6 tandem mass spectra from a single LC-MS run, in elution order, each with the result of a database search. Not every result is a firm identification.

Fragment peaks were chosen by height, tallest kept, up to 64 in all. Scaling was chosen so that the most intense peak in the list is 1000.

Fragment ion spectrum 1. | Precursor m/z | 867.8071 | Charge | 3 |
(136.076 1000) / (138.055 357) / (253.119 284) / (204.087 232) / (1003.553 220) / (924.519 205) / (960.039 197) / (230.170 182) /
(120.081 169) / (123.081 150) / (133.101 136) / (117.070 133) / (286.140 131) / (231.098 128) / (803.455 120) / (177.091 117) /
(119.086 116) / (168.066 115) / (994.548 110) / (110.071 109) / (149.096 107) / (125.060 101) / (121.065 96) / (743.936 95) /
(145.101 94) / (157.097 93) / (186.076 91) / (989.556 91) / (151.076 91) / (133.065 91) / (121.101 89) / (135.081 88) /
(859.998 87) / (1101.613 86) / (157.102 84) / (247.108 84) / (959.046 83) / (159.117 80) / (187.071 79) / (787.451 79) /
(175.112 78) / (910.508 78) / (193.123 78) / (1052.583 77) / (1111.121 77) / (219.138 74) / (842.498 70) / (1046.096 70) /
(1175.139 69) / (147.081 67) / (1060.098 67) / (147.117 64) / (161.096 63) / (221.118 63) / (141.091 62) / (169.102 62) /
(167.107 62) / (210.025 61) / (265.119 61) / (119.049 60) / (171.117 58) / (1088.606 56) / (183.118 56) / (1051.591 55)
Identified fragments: immonium F at 120.08, immonium Y at 136.08, b2 at 157.10, whole tag at 230.17, y2 at 253.12, b3 at 286.14, b11^2 at 803.46, b12^2 at 860.00, b13^2 at 924.52, b14^2 at 960.04, b15-H2O^2 at 994.55, b15^2 at 1003.55, b16-NH3^2 at 1051.59, b16^2 at 1060.10, b17-H2O^2 at 1101.61, b18^2 at 1175.14
Possible sequences:
#1 VGEFSGANK[TMT6plex]EK[TMT6plex]LEASITEYA 0.90
Mods: a TMT 6/10/11-plex tag on K9 and a TMT 6/10/11-plex tag on K11
Elemental formula: C110[13C]8H187N25[15N]2O38
Intensity explained: 41%
Protein match: Thioredoxin (Txn, P10639)

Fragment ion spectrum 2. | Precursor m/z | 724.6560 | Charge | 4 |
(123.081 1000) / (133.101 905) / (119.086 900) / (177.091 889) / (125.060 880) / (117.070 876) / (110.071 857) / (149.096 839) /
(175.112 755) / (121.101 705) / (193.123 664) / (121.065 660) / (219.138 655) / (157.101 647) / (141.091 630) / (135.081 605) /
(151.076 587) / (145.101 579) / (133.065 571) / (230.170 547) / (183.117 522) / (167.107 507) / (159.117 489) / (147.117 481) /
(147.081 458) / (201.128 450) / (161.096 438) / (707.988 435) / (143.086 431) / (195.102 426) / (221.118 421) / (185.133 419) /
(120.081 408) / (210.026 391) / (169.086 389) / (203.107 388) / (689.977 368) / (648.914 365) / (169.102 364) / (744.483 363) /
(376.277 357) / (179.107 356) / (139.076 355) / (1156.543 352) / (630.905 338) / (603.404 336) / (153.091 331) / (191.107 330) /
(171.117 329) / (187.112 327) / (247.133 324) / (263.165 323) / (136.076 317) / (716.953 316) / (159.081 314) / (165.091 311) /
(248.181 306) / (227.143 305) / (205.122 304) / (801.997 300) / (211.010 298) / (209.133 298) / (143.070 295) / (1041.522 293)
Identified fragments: immonium H at 110.07, immonium F at 120.08, whole tag at 230.17, y1 at 376.28, y3 at 603.40, y9^2 at 744.48, y10^2 at 802.00, b9 at 1041.52, b10 at 1156.54
Possible sequences:
#1 RGFAFVTFDDHDTVDK[TMT6plex]IVVQK[TMT6plex] 0.70
#2 none of these 0.30

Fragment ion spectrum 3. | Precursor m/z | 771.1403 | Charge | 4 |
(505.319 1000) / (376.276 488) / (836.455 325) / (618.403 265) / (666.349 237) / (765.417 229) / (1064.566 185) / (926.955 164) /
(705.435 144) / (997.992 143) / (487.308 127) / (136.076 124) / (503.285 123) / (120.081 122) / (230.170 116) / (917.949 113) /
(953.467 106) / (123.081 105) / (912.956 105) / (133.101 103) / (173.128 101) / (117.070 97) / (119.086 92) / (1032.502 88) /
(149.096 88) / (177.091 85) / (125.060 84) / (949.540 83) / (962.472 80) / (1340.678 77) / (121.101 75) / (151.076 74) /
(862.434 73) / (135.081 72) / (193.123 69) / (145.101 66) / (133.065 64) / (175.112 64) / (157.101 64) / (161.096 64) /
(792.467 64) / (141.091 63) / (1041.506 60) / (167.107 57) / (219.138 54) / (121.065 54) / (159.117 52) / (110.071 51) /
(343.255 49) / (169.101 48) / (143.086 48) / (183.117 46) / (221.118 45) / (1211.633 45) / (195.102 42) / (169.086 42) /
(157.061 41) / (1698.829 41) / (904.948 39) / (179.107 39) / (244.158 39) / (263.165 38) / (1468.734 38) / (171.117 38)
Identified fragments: immonium F at 120.08, immonium Y at 136.08, whole tag at 230.17, b1 at 343.26, b2 at 503.29, b3 at 666.35, y4 at 705.44, b4 at 765.42, y5 at 792.47, b5 at 836.46, b6 at 949.54, b7 at 1064.57, b8 at 1211.63, b9 at 1340.68
Possible sequences:
#1 [TMT6plex]-LC[Carbamidomethyl]YVALDFENEMATAASSSSLEK[TMT6plex]S 0.90
Mods: a TMT 6/10/11-plex tag on the N-terminus, carbamidomethylation on C2 and a TMT 6/10/11-plex tag on K23
Elemental formula: C127[13C]8H215N29[15N]2O46S2
Intensity explained: 27%

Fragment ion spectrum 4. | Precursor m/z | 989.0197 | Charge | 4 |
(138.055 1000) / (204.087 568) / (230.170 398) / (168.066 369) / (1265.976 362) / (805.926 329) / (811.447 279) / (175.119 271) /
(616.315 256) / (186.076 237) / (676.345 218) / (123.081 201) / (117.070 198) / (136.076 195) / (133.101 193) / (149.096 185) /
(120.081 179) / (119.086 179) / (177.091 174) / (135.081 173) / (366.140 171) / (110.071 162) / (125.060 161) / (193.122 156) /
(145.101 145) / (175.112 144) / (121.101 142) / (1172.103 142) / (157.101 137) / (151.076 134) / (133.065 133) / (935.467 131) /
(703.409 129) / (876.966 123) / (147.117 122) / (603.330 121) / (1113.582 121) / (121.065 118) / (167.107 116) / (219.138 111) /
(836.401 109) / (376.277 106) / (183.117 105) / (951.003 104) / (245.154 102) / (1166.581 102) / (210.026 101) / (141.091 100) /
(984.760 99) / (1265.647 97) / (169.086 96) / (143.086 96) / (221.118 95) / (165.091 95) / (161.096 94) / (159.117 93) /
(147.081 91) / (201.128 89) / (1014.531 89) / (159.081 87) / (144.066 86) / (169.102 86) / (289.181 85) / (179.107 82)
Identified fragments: immonium F at 120.08, immonium Y at 136.08, y1 at 175.12, whole tag at 230.17, y9^2 at 603.33, b4 at 616.32, y6 at 676.35, b9^2 at 703.41, y12^2 at 805.93, b11^2 at 811.45, b6 at 836.40, b12^2 at 876.97, b7 at 935.47, precursor-NH3^4 at 984.76, b14^2 at 1014.53, y18^2 at 1166.58, b17^2 at 1172.10
Possible sequences:
#1 [TMT6plex]-AAEDYGVIK[TMT6plex]TDMFQTVDLYEGK[TMT6plex]DMAAVQ[Deamidated]R 0.85
#2 none of these 0.15
Mods: a TMT 6/10/11-plex tag on the N-terminus, a TMT 6/10/11-plex tag on K9, a TMT 6/10/11-plex tag on K22 and deamidation on Q28
Elemental formula: C166[13C]12H281N38[15N]3O55S2
Intensity explained: 29%
Protein match: Transgelin (Tagln, P37804)

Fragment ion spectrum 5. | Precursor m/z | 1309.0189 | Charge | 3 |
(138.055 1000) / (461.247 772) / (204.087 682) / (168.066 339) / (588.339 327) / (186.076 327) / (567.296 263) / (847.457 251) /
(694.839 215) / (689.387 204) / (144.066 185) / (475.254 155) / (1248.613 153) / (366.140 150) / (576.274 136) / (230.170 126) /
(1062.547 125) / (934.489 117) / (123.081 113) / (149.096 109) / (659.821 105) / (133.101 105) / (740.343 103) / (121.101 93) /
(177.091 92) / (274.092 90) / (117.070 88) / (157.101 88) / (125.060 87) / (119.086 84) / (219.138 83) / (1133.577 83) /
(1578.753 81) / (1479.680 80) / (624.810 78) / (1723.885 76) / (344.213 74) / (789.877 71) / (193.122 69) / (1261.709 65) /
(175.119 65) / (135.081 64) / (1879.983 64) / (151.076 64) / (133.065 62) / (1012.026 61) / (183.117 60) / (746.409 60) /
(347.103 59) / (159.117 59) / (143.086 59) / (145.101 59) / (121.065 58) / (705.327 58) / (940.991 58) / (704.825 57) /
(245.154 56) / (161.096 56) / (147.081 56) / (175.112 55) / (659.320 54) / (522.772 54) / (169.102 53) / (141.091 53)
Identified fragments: y1 at 175.12, whole tag at 230.17, b1 at 344.21, ADC[Carbamidomethyl] internal at 347.10, y4 at 461.25, b2 at 475.25, y5 at 576.27, b3 at 588.34, b4 at 689.39, b5 at 746.41, b6 at 847.46, b7 at 934.49, b8 at 1062.55, b9 at 1133.58, b10 at 1248.61, y10 at 1261.71, b12 at 1479.68, b13 at 1578.75, y14 at 1723.89, y16 at 1879.98
Possible sequences:
#1 [TMT6plex]-NMITGTSQADC[Carbamidomethyl]AVLIVAAGVGEFEAGISK[TMT6plex]N[Deamidated]GQTR 0.98
Mods: a TMT 6/10/11-plex tag on the N-terminus, carbamidomethylation on C11, a TMT 6/10/11-plex tag on K29 and deamidation on N30
Elemental formula: C161[13C]8H280N44[15N]2O56S2
Intensity explained: 35%

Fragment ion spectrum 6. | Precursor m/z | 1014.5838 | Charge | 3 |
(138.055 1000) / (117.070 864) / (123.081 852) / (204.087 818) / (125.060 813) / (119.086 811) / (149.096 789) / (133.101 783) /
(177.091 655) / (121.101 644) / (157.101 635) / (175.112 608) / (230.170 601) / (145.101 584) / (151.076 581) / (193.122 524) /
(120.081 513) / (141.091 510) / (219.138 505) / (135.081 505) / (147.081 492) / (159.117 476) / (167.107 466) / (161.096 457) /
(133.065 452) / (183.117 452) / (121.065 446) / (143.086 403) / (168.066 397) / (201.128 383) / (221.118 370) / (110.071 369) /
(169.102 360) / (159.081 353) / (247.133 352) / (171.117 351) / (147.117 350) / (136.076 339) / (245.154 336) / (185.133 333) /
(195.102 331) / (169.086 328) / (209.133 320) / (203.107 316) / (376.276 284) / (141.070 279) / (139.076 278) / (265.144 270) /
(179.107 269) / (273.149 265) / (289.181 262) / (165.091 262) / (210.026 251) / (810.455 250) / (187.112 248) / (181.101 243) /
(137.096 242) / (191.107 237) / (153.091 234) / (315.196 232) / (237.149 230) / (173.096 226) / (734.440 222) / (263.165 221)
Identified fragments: immonium F at 120.08, immonium Y at 136.08, whole tag at 230.17, y1 at 376.28, y4 at 734.44
Possible sequences:
#1 [TMT6plex]-GVQYLNEIK[TMT6plex]DSVVAGFQWATK[TMT6plex] via the M+1 peak 0.15
#2 [TMT6plex]-QRQLLSHIGSTRPLVTELDPDAPIR 0.10
#3 [TMT6plex]-GVQYLN[Deamidated]EIK[TMT6plex]DSVVAGFQWATK[TMT6plex] 0.05
#4 none of these 0.70

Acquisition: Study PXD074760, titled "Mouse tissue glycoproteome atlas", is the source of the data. Sample source (organism): Mus musculus. This study builds a tissue-resolved N-glycoproteome and proteome atlas of adult male and female C57BL/6N mice across 19 tissues to find sex-linked glycosylation differences. For each tissue, digests from five male and five female mice plus a pooled reference were TMT11plex-labelled, then analysed as HILIC-enriched glycopeptide and unenriched peptide fractions. Sample conditions: strain: C57BL/6N; material: small intestine; extract: glycopeptide enriched (ZIC-HILIC); sex: 5 male and 5 female mice plus pooled reference in one TMT set. Digested with trypsin. Run on Orbitrap Exploris 240, fragmented with HCD.